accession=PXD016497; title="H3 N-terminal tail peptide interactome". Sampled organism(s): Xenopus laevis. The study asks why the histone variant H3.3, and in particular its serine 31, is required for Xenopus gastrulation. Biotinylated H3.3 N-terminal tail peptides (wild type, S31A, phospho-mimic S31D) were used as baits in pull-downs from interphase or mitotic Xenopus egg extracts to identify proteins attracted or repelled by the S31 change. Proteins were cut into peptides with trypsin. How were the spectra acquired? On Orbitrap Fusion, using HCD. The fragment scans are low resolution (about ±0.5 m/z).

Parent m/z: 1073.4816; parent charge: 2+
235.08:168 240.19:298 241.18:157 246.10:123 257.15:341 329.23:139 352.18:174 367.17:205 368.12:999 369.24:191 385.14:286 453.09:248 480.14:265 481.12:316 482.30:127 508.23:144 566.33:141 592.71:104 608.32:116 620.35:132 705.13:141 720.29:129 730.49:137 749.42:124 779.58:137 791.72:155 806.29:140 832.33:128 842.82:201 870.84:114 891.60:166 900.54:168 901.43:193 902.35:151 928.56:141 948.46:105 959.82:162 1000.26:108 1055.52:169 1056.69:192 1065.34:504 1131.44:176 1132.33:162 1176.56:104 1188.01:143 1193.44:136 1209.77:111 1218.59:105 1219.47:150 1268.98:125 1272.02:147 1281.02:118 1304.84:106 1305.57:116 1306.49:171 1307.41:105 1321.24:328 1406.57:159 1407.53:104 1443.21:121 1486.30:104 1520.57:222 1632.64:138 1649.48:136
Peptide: QQQIQNTSSTEKAEEDFY
Estimated confidence: confident
Next best: none close
Calculated mass: 2144.9498 Da | Error: -0.5 ppm | Bonds covered: 9 of 17 | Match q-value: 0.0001 | Precursor neutral mass: 2144.949 Da
Labelled peaks: b2 257.15, y2 329.23, b3-H2O 367.17, b3-NH3 368.12, b3-NH3 isotope 369.24, b3 385.14, b4-H2O 480.14, b4-NH3 481.12, b4-NH3 isotope 482.30, y9++ 566.33, b5-H2O 608.32, y7 901.43, b8 928.56, parent-NH3++ 1065.34, y9 1131.44, y10 1218.59, y11 1305.57, y12 1406.57, y12 isotope 1407.53, y13 1520.57